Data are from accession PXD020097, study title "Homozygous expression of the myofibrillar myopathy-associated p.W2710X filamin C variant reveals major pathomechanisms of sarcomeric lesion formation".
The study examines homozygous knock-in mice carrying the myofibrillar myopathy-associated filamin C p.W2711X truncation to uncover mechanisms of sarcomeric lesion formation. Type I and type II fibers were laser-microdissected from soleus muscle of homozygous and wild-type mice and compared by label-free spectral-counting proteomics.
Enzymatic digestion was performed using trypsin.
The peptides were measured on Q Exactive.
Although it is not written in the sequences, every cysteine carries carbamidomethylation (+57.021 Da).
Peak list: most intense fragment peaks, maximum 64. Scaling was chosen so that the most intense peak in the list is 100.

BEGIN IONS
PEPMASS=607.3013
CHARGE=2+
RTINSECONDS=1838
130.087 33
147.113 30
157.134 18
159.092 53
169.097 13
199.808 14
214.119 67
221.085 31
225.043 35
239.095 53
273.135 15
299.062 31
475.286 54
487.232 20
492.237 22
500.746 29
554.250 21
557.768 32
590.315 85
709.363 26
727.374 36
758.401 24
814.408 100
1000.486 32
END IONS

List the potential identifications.
VNWSHN[+0.9840]GTGIK, 98%

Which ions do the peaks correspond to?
[(130.087, "y1-NH3"), (147.113, "y1"), (159.092, "imm(W)"), (214.119, "b2"), (475.286, "y5"), (487.232, "b4"), (492.237, "y9-NH3++"), (500.746, "y9++"), (557.768, "y10++"), (590.315, "y6"), (709.363, "y7-H2O"), (727.374, "y7"), (814.408, "y8"), (1000.486, "y9")]

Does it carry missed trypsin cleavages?
It has none.